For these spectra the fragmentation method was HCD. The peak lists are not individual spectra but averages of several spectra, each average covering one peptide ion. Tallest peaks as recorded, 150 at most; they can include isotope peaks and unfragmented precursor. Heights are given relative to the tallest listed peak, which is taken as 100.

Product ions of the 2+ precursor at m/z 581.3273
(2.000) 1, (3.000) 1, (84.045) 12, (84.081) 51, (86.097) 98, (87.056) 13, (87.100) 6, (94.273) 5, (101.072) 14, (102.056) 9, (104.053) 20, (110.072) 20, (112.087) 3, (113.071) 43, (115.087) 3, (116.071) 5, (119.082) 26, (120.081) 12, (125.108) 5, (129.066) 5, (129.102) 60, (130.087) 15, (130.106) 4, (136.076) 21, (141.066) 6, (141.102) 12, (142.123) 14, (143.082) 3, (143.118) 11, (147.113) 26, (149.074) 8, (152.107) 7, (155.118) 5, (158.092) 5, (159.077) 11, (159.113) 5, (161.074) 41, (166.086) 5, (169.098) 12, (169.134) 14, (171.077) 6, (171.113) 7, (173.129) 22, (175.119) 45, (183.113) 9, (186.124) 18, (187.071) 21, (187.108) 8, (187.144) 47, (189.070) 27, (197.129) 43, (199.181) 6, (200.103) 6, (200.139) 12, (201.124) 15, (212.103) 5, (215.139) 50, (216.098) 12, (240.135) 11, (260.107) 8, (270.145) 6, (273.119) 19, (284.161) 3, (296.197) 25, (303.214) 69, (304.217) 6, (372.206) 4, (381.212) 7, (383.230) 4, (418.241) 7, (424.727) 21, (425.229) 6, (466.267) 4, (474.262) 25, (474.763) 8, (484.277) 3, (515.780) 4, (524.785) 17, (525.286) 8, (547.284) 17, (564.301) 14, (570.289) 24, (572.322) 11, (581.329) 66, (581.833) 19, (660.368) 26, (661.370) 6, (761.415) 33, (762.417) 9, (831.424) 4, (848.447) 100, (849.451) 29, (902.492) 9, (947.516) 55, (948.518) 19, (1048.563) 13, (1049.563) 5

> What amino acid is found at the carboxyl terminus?
R, arginine.

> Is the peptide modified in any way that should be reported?
None.

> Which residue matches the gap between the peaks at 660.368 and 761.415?
The distance between the peaks is 101.047, which fits the residue mass of threonine (T), 101.048.

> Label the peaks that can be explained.
175.12	y1
303.21	y2
418.24	y3
547.28	y4
660.37	y5
761.42	y6
381.21	y6++
848.45	y7
424.73	y7++
947.52	y8
474.26	y8++
1048.56	y9
524.79	y9++
215.14	b2
158.09	y1-NH3
372.21	y6-H2O++
831.42	y7-NH3
515.78	y9-H2O++
197.13	b2-H2O
296.20	b3-H2O
383.23	b4-H2O
484.28	b5-H2O
187.14	a2
572.32	prec-H2O++
581.33	prec++
159.11	VS-CO internal
169.10	VS-H2O internal
173.13	TV-CO internal
183.11	TV-H2O internal
187.11	VS internal
201.12	TV internal
84.05	imm. E-H2O
84.08	imm. K-NH3
86.10	imm. L/I
102.06	imm. E
112.09	imm. R-NH3
87.10	imm. L/I isotope
304.22	y2 isotope
425.23	y7++ isotope
474.76	y8++ isotope
525.29	y9++ isotope
581.83	prec++ isotope
661.37	y5 isotope
762.42	y6 isotope
849.45	y7 isotope
948.52	y8 isotope
1049.56	y9 isotope

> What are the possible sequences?
* LTVSTIEDKR: 99%

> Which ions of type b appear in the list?
b2.